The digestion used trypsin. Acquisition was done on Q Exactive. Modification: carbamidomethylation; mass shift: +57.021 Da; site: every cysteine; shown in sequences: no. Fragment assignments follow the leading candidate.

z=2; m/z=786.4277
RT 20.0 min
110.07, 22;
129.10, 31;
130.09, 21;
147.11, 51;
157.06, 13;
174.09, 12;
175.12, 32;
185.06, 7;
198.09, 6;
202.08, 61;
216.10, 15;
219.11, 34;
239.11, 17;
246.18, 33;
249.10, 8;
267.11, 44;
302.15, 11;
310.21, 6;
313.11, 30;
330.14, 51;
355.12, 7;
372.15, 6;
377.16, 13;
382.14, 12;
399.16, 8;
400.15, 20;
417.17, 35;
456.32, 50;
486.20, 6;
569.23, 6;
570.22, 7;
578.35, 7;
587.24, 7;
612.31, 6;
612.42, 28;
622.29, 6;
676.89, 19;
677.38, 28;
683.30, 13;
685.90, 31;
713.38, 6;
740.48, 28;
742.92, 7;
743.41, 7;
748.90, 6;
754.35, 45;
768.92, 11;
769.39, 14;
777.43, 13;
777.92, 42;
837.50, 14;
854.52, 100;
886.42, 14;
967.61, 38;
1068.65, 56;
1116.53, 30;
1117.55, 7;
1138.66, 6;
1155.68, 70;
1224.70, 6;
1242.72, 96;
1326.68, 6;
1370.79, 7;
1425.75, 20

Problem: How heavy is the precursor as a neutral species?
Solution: It is 1570.841 Da, since (m/z − 1.00728) × 2 gives that value.

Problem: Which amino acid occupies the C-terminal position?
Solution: Lysine [K].

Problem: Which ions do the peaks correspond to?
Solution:
| m/z | ion |
|---|---|
| 129.10 | y1-H2O |
| 130.09 | y1-NH3 |
| 147.11 | y1 |
| 174.09 | a2 |
| 185.06 | b2-NH3 |
| 198.09 | int(QS-H2O) |
| 202.08 | b2 |
| 216.10 | int(QS) |
| 246.18 | y2 |
| 302.15 | a3 |
| 310.21 | int(PLV) |
| 313.11 | b3-NH3 |
| 330.14 | b3 |
| 399.16 | b4-H2O |
| 400.15 | b4-NH3 |
| 417.17 | b4 |
| 456.32 | y4 |
| 486.20 | b5-H2O |
| 578.35 | y10²⁺ |
| 587.24 | b6-H2O |
| 612.42 | y5 |
| 676.89 | y12-H2O²⁺ |
| 677.38 | y12-NH3²⁺ |
| 685.90 | y12²⁺ |
| 713.38 | b13²⁺ |
| 740.48 | y6 |
| 742.92 | y13²⁺ |
| 743.41 | y13²⁺ iso1 |
| 777.43 | precursor-H2O²⁺ |
| 777.92 | precursor-NH3²⁺ |
| 837.50 | y7-NH3 |
| 854.52 | y7 |
| 967.61 | y8 |
| 1068.65 | y9 |
| 1116.53 | b10 |
| 1138.66 | y10-NH3 |
| 1155.68 | y10 |
| 1224.70 | y11-H2O |
| 1242.72 | y11 |
| 1326.68 | b12 |
| 1370.79 | y12 |
| 1425.75 | b13 |

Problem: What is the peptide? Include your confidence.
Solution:
- SNQSSTINQRPLVK, 0.99

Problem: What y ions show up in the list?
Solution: y1, y2, y4, y5, y6, y7, y8, y9, y10, y11, y12 and y13.

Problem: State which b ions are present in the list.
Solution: b2, b3, b4, b10, b12 and b13.

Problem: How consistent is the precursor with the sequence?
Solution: The m/z should be 786.4286 in theory, so the error is -1.2 ppm.